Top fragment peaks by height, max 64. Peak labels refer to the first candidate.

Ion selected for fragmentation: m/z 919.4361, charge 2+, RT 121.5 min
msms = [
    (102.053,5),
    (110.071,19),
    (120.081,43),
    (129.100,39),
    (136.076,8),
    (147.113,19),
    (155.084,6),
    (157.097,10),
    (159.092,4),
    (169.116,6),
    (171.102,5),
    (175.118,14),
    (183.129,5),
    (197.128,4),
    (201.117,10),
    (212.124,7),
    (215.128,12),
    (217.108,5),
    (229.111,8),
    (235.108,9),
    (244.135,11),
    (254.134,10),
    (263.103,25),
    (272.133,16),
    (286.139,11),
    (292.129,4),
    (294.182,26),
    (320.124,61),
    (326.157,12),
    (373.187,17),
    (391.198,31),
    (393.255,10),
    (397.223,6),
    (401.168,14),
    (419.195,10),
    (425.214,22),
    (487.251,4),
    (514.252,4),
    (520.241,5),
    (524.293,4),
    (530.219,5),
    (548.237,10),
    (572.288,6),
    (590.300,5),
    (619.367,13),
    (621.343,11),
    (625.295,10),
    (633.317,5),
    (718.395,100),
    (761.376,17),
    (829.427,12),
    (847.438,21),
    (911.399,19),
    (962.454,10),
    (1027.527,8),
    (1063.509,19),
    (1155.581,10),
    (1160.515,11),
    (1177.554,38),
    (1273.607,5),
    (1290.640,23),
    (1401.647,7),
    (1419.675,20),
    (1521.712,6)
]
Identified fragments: 147.113 y1 +K, 294.182 y2 +F, 393.255 y3 +V, 524.293 y4 +M, 621.343 y5 +P, 718.395 y6 +P, 847.438 y7 +E, 1063.509 y9 +TD, 1177.554 y10 +N, 1290.640 y11 +L, 1419.675 y12 +E, 263.103 b2 +FD, 320.124 b3 +G, 419.195 b4 +V, 548.237 b5 +E, 829.427 y7-H2O, 1273.607 y11-NH3, 530.219 b5-H2O, 235.108 a2, 292.129 a3, 391.198 a4, 520.241 a5, 157.097 GV internal, 286.139 GVE internal, 401.168 DGVE internal, 572.288 PPMVF internal, 120.081 F immonium
Peptide candidates:
1) FDGVELNTDEPPMVFK, secure, 99%
Modified residues: none
Calculated monoisotopic mass: 1836.8604 Da
Error: -1.5 ppm
Bond coverage: 13 of 15
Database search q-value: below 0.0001
Protein's organism: Gallus gallus
Observed mass: 1836.858 Da

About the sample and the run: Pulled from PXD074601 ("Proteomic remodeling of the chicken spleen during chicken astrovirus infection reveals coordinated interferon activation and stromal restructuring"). Species of origin: Gallus gallus. The digestion used trypsin. Which instrument? Q Exactive.